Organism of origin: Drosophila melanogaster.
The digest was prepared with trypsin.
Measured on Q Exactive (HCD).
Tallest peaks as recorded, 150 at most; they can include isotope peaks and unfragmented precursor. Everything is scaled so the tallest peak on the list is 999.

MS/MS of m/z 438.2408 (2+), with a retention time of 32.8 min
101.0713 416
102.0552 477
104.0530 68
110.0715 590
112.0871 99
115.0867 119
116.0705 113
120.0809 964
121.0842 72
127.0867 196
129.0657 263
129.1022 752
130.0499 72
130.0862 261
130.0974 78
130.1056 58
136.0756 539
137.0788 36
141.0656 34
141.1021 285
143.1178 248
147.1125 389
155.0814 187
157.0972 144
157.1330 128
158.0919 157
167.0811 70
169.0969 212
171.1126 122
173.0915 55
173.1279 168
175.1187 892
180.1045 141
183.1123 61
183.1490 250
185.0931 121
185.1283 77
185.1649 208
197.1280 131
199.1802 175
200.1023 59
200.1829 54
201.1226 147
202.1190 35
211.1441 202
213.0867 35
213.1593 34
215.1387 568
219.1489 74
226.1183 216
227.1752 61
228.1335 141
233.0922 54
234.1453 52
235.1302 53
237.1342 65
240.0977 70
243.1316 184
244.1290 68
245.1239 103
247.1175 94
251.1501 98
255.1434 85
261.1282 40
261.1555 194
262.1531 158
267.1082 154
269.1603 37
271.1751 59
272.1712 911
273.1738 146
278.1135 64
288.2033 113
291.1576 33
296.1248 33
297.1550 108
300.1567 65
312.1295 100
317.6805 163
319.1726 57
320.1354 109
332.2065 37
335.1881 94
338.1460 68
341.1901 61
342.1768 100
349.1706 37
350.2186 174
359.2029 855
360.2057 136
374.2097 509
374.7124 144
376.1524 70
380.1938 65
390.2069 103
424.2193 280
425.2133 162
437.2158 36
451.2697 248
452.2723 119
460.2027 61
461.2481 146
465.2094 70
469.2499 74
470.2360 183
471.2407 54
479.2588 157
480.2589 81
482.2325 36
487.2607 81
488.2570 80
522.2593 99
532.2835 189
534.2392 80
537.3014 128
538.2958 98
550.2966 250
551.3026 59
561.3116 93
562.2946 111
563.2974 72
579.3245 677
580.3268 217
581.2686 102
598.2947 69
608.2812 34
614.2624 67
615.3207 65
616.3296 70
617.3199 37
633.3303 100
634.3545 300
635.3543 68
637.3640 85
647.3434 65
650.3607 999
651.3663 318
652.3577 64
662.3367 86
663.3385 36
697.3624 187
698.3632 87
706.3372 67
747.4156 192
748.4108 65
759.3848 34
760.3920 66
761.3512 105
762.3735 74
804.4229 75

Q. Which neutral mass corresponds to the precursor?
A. Using (m/z − 1.00728) × 2, the mass is 874.467 Da.

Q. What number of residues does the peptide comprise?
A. It has 8 residues.

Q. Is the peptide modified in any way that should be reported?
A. Negative.

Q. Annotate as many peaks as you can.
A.
- 650.36: y5
- 175.12: y1
- 579.32: y4
- 136.08: immonium Y
- 374.21: y6++
- 101.07: a2
- 651.37: y5 13C
- 129.07: b2
- 451.27: y3
- 580.33: y4 13C
- 226.12: b3
- 747.42: y6
- 425.21: b5
- 158.09: y1-NH3
- 374.71: y6++ 13C
- 452.27: y3 13C
- 288.20: y2
- 562.29: y4-NH3
- 297.16: b4
- 633.33: y5-NH3
- 112.09: immonium R-NH3
- 561.31: y4-H2O
- 563.30: y4-NH3 13C
- 271.18: y2-NH3
- 269.16: a4
- 137.08: immonium Y 13C

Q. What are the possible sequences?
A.
- AGPAQYIR 99%